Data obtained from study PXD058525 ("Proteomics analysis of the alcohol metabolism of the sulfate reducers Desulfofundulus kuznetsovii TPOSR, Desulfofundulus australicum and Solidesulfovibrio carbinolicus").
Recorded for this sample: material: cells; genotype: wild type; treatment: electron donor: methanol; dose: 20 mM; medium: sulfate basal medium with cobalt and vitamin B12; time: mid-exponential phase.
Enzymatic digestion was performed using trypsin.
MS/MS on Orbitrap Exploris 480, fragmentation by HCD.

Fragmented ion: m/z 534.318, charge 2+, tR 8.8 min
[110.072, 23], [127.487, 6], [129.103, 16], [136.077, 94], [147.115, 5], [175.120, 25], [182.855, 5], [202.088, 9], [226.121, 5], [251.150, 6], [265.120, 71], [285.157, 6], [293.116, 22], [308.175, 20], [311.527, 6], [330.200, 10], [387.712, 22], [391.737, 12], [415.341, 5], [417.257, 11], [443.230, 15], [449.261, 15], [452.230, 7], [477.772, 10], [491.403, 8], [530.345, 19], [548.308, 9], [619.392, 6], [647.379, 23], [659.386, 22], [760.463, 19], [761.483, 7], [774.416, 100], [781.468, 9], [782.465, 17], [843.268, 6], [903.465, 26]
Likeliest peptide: LGHLVVHHR
Match probability: 0.99
Modifications: none
Theoretical neutral mass: 1066.6148 Da
Intensity explained: 21%
From protein: DEAD/DEAH box helicase (C3Y92_19795, A0A4P6I5J6)
Location: 40-48
Precursor neutral mass: 1066.621 Da
Order not shown by the fragments: none
Annotated peaks:
mz,ion
175.120,y1
548.308,y4
647.379,y5
760.463,y6
449.261,y7++
477.772,y8++
308.175,b3
619.392,b6
110.072,immonium H
Probable second peptide in the scan: YEDEINKR, 2+, precursor 533.77. Ions: b2 293.116, y3 417.257, y4 530.345, y5 659.386, y6 774.416